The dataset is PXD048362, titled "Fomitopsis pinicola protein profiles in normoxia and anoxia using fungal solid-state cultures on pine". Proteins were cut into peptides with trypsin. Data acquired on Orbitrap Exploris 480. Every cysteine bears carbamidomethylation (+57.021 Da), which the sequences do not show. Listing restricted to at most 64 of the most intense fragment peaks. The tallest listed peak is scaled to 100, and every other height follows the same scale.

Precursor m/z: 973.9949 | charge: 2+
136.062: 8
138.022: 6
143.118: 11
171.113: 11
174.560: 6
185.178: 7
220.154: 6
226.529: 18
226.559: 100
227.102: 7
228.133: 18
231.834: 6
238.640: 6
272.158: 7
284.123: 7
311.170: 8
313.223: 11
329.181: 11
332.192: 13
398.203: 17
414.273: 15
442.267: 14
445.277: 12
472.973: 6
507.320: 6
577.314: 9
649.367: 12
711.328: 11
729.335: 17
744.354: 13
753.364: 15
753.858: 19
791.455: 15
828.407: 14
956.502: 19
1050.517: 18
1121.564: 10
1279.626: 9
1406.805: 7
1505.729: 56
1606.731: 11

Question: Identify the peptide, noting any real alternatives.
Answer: GLGLTPEGTASGDAAGFIGQK
Certainty: 0.95
Also possible: none found

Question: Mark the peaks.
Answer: 143.118 is a2; 171.113 is b2; 228.133 is b3; 284.123 is int(PEG); 332.192 is y3; 414.273 is a5; 442.267 is b5; 445.277 is y4; 649.367 is y6; 744.354 is y16-H2O++; 753.364 is y16++; 753.858 is y16++ M+1; 791.455 is y8; 1050.517 is y11; 1121.564 is y12; 1279.626 is y14; 1505.729 is y16

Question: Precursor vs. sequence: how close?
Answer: We calculate m/z 973.9945, so the error is +0.4 ppm.